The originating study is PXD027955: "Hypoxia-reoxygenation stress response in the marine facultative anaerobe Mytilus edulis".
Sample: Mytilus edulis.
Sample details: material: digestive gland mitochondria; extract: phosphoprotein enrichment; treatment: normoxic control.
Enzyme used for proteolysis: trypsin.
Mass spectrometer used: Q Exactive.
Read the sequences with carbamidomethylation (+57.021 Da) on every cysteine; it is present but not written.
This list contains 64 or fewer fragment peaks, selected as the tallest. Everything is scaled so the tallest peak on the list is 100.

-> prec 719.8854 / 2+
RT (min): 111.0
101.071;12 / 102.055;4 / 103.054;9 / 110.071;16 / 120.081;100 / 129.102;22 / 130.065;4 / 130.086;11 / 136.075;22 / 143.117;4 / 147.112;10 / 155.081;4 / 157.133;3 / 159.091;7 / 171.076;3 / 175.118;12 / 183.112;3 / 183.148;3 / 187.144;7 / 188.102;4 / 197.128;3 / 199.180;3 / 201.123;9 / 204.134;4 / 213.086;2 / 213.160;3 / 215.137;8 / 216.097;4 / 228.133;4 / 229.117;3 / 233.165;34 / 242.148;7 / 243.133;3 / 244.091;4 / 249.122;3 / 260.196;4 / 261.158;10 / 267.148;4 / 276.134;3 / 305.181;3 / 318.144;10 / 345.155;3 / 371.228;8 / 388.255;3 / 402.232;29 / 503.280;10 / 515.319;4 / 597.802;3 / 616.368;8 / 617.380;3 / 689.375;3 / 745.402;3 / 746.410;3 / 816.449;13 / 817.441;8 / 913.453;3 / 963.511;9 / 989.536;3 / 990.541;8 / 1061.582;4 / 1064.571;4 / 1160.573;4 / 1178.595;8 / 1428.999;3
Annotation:
147.112 y1
260.196 y2
388.255 y3
503.280 y4
616.368 y5
745.402 y6
816.449 y7
963.511 y8
1064.571 y9
1178.595 y10
261.158 b2
129.102 y1-H2O
130.086 y1-NH3
371.228 y3-NH3
1160.573 y10-H2O
233.165 a2
188.102 NT-CO internal
201.123 LD-CO internal
215.137 EL-CO internal
216.097 NT internal
228.133 IN internal
229.117 LD internal
242.148 QL internal
243.133 EL internal
244.091 DQ internal
249.122 TF internal
101.071 imm Q
102.055 imm E
120.081 imm F
Sequence: FINTFAELDQLK 99%
Modifications: none | Formula: C67H103N15O20 | Backbone bonds with an ion: 10 of 11 | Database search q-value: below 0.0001 | Protein: CYFIP (MEDL_13095, A0A8S3QUP6) | Residues: 561-572 | Observed mass: 1437.756 Da